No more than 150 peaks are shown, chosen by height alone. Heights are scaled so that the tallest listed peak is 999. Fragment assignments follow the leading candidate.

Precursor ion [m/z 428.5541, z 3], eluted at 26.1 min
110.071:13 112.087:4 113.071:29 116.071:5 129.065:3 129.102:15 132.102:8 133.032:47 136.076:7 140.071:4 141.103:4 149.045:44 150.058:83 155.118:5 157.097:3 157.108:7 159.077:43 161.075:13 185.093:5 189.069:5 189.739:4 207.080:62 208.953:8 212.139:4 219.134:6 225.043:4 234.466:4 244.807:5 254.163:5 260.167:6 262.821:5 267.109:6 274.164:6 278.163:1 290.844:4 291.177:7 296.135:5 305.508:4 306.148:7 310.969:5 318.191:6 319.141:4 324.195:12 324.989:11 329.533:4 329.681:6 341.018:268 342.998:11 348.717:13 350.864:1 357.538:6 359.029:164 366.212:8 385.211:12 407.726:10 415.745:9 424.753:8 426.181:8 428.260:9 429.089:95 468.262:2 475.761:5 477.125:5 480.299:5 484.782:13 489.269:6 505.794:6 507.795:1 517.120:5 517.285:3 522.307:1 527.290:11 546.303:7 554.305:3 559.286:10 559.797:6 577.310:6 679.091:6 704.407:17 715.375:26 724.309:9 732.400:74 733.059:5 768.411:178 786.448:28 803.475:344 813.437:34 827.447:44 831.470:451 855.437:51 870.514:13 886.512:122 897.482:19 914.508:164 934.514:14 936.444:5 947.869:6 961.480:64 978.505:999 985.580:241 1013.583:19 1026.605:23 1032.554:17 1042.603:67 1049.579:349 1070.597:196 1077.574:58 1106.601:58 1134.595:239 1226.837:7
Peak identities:
- 150.06: y1 +M
- 207.08: y2 +G
- 306.15: y3 +V
- 254.16: b2 +RP
- 274.16: b4(2+) +RH
- 732.40: b6 +QG
- 831.47: b7 +V
- 978.51: b8 +M(ox)
- 1077.57: b9 +V
- 1134.60: b10 +G
- 189.07: y2-H2O
- 329.68: b5-NH3(2+)
- 715.38: b6-NH3
- 407.73: b7-NH3(2+)
- 914.51: b8-CH4SO
- 961.48: b8-NH3
- 1070.60: b10-CH4SO
- 559.29: b10-NH3(2+)
- 704.41: a6
- 803.48: a7
- 1049.58: a9
- 1106.60: a10
- 129.10: int(GV-CO)
- 157.10: int(GV)
- 110.07: Imm-H
- 112.09: Imm-R-NH3
Candidates, best first:
- RPRHQGVM(ox)VGM (99%)
Modifications: oxidation on M8
Elemental formula: C52H90N20O14S2
Calculated mass: 1282.6387 Da
Mass error: +1.4 ppm
Share of listed intensity explained: 63%
Cleavages seen: 7 of 10
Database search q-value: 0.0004

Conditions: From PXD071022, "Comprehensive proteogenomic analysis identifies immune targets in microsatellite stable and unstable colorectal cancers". The analysed material came from Homo sapiens. Recorded for this sample: material: primary tumor tissue (colon); clinical group: colorectal adenocarcinoma; extract: HLA class I peptides (W6/32 immunoprecipitation). No enzymatic digestion preceded the measurement of these peptides. Recorded on Orbitrap Ascend.